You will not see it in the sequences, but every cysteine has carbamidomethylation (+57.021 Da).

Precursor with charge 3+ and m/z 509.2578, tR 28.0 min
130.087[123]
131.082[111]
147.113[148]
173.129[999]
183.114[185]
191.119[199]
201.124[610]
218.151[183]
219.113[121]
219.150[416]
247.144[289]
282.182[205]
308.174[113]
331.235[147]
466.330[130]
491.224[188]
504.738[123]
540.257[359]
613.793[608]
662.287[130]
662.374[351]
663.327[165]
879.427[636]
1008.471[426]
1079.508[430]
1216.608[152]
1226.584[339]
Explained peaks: 147.113 y(1)+, 218.151 y(2)+, 331.235 y(3)+, 662.374 y(6)+, 879.427 y(8)+, 1008.471 y(9)+, 504.738 y(9)++, 1079.508 y(10)+, 540.257 y(10)++, 1226.584 y(11)+, 613.793 y(11)++, 663.327 y(12)++, 201.124 b(2)+, 130.087 y(1)-NH3+, 183.114 b(2)-H2O+, 282.182 b(3)-H2O+, 173.129 a(2)+, 191.119 int FA-CO, 219.113 int FA, 219.150 int VF-CO, 247.144 int VF, 308.174 int GHL
Rank 1: VTVFAEGCHGHLAK - 99%
Share of listed intensity explained: 91%
Bonds covered: 9 of 13
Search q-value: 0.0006
Protein match: Electron transfer flavoprotein-ubiquinone oxidoreductase, mitochondrial (Etfdh, Q921G7)
Position in protein: 240-253
Organism: Mus musculus
Observed mass: 1524.752 Da
Stretches of unproven order: V1-T2, G7-C8, H9-H11

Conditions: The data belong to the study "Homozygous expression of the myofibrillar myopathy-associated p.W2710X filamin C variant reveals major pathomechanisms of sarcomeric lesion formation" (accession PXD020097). Material from Mus musculus was analysed. The sample: material: soleus muscle fiber sarcoplasm, laser-microdissected; extract: tryptic digest. Proteins were digested with trypsin. The peptides were measured on Q Exactive.